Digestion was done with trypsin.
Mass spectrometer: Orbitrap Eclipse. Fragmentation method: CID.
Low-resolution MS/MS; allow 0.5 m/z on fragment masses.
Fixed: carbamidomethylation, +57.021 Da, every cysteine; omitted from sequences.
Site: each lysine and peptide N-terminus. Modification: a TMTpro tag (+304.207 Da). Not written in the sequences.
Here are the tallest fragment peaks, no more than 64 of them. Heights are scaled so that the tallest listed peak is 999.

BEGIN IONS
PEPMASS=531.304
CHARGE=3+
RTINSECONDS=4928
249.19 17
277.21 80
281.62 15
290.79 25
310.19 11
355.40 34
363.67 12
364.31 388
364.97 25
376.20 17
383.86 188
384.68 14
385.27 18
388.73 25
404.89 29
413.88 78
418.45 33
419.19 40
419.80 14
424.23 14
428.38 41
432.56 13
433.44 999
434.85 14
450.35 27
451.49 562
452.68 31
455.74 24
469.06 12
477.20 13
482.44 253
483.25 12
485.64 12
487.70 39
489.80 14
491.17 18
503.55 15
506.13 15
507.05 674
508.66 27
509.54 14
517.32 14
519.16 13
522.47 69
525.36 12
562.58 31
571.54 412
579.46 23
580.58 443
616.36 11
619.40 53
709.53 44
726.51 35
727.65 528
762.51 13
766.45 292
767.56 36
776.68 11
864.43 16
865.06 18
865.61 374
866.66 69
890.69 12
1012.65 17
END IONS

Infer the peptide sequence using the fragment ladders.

Charge 3+ and m/z 531.304 put the neutral mass of the precursor at 1590.890 Da.

y series, read from the C-terminus, starting from water plus a proton (19.018):
y1 451.49: +432.47 = K(+304.21)
y2 580.58: +129.09 = E
y3 727.65: +147.07 = F
Spacing between the final y ion and MH+: 864.25 = tentatively K(+304.21) + Q, after taking off the terminal +304.21, order unknown

From the N-terminus, the b series, with one proton (1.007) as its origin:
b 619.40: +618.39 = tentatively Q + W, after taking off the terminal +304.21, order unknown
b 766.45: +147.05 = F
b 865.61: +99.16 = V
Remainder from the last b ion to MH+ minus water: 708.28 = a gap (residues unknown)

What the steps support is [gap 618.39]FVFEK; they leave the rest open.

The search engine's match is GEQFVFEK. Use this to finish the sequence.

The gap of 618.39 is (tmtpro)-GEQ, calculated 618.330.
Whole peptide: calculated 1590.890 Da, measured 1590.890.

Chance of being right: 99%
Peak identities:
y2++	290.79
y3++	364.31
b4++	383.86
y4-H2O++	404.89
y4++	413.88
b5++ or y1-H2O	433.44
y1	451.49
y1 isotope	452.68
y5++	487.70
b6++	507.05
b7++	571.54
y2	580.58
b3	619.40
y3-H2O	709.53
y3	727.65
b4	766.45
b4 isotope	767.56
b5	865.61
b5 isotope	866.66